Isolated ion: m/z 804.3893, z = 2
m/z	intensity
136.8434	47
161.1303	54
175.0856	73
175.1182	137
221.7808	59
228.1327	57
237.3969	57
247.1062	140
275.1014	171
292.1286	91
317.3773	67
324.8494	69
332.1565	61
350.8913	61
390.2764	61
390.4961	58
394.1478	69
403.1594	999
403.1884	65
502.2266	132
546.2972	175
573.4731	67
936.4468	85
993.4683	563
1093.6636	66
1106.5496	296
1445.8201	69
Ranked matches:
  (pyro)-QYQVIGQFDQKDR (near certain)
Formula: C71H106N20O23
Error: -6.2 ppm
Bond coverage: 7 of 12
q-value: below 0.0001
Taxon: Flavobacterium johnsoniae
Order not fixed by the main ion series: Q1-Y2, Q7-D9, Q10-D12
Peaks accounted for:
m/z 175.12: y1
m/z 546.30: y4
m/z 936.45: y7
m/z 993.47: y8
m/z 1106.55: y9
m/z 275.10: b2
m/z 403.16: b3
m/z 502.23: b4
m/z 247.11: a2
m/z 228.13: int. QV
m/z 292.13: int. YQ

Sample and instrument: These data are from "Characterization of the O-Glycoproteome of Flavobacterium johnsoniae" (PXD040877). The sample was prepared from Flavobacterium johnsoniae UW101. Experimental condition: strain: UW101; material: soluble fraction; extract: SDS-PAGE gel bands, trypsin digest. Proteolysis: trypsin. The mass spectrometer used for acquisition was Orbitrap Fusion Lumos.